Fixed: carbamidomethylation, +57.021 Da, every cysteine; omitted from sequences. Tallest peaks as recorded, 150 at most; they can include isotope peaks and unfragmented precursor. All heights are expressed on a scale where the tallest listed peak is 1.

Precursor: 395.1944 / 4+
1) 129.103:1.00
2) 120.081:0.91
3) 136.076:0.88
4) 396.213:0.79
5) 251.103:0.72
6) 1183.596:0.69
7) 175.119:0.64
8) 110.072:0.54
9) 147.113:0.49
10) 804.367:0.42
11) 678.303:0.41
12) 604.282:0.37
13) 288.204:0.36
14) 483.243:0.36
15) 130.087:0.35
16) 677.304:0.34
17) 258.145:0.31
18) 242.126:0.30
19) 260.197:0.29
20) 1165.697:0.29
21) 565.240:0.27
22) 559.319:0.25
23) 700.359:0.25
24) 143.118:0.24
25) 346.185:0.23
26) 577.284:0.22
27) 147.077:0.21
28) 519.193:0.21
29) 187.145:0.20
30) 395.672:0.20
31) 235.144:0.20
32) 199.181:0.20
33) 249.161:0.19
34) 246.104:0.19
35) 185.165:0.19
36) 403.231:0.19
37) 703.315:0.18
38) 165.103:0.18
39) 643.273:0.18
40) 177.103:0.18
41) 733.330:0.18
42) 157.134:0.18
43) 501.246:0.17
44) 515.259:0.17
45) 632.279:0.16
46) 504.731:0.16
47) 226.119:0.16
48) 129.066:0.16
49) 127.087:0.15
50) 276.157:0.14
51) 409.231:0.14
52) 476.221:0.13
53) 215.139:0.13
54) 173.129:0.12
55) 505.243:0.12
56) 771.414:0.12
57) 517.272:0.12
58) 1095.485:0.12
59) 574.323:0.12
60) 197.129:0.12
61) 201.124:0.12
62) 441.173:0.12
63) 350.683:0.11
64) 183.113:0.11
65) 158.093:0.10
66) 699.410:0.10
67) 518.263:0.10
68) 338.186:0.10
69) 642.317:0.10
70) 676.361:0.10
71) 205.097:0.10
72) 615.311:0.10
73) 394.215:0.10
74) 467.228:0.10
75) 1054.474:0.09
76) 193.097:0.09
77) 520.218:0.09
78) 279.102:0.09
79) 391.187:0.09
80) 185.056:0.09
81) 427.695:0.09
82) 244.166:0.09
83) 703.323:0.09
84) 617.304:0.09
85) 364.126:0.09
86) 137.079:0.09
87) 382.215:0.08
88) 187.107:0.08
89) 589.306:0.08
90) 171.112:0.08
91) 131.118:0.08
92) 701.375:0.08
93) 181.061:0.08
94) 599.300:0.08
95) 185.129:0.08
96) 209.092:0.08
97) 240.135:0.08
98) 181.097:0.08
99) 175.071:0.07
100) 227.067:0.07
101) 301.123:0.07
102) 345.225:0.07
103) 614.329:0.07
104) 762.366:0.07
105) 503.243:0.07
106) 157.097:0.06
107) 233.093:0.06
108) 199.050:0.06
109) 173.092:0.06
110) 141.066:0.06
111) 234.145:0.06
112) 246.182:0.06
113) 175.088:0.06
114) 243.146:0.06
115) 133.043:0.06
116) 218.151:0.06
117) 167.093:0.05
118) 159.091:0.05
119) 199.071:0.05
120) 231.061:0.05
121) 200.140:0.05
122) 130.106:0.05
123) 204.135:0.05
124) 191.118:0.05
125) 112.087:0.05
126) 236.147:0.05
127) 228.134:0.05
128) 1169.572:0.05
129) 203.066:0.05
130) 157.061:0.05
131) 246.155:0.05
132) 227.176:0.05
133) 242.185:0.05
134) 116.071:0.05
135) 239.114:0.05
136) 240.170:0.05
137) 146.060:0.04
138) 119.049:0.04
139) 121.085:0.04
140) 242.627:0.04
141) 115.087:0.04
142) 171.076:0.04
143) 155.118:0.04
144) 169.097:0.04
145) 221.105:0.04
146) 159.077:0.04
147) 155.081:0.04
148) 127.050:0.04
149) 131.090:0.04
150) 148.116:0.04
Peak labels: 129.103 y1-H2O; 110.072 immonium H; 147.113 y1; 604.282 a5; 130.087 y1-NH3; 258.145 y2-H2O; 519.193 b4; 703.315 b6; 632.279 b5; 276.157 y2; 520.218 y4; 391.187 y3; 364.126 b3-H2O; 762.366 y6; 130.106 y1-H2O isotope; 1169.572 b10-H2O; 131.090 y1-NH3 isotope; 148.116 y1 isotope
Peptide candidates:
#1 [+27.9949]-DHTHLALNKEDEK (35%)
#2 DHT[+27.9949]HLALNKEDEK (5%)

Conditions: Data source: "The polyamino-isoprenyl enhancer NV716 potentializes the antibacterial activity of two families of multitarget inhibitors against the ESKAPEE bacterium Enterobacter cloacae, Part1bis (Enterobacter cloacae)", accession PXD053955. Sample from Enterobacter cloacae. Sample conditions: strain: ATCC 23355; material: cell lysate; extract: streptavidin enrichment of click-labelled proteins. Enzymatic digestion was performed using trypsin. The peptides were measured on Q Exactive Plus. Fragments with a clear isotope pattern were recalculated as singly charged ions.